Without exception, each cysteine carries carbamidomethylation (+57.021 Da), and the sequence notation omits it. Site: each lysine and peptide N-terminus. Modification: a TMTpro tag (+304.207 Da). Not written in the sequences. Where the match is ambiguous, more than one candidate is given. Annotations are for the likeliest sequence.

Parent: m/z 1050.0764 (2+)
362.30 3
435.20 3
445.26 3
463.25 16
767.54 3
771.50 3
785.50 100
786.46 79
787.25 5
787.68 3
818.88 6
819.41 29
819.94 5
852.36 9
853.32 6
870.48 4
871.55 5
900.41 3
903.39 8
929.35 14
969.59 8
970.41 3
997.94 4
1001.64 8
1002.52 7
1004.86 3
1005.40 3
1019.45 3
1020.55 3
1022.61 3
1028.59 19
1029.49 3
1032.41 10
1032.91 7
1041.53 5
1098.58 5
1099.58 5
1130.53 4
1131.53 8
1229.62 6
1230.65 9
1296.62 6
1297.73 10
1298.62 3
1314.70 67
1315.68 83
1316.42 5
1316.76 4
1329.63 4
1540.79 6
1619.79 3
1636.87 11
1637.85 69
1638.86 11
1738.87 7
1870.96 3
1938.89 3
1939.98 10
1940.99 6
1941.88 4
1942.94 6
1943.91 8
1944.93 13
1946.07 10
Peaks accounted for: 785.50 = y6 | 900.41 = y7 +D | 1001.64 = y8 +T | 1130.53 = y9 +E | 1229.62 = y10 +V | 1636.87 = y14 | 819.41 = y14²⁺ | 362.30 = b1 +G | 463.25 = b2 +T | 771.50 = b5 +PPN | 870.48 = b6 +V | 969.59 = b7 +V | 1098.58 = b8 +E | 1314.70 = b10 +TD | 767.54 = y6-H2O | 1619.79 = y14-NH3 | 445.26 = b2-H2O | 852.36 = b6-H2O | 1296.62 = b10-H2O | 1297.73 = b10-NH3 | 435.20 = a2 | 853.32 = b6-H2O+i | 970.41 = b7+i | 1298.62 = b10-NH3+i
Plausible peptides:
1. GTPPNVVETDPLTWIR 99%
PTMs: only the fixed ones; Molecular formula: C89[13C]7H152N22[15N]2O28; Calculated monoisotopic mass: 2098.1383 Da; Share of listed intensity explained: 40%; Source protein: Mycothiol-dependent maleylpyruvate isomerase metal-binding domain-containing protein (KY5_3890c, A0A291QBG1); Protein positions: 217-232; Precursor neutral mass: 2098.138 Da; Stretches of unproven order: P3-N5, P11-R16

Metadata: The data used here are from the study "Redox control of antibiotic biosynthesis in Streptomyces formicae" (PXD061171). The sample was prepared from Streptomyces formicae. Experimental condition: material: whole-cell biomass; medium: SFM agar; time: 5 days growth. Proteins were digested with trypsin. Tandem mass spectra were obtained on Orbitrap Eclipse by means of CID fragmentation. MS2 resolution: low (0.5 m/z tolerance).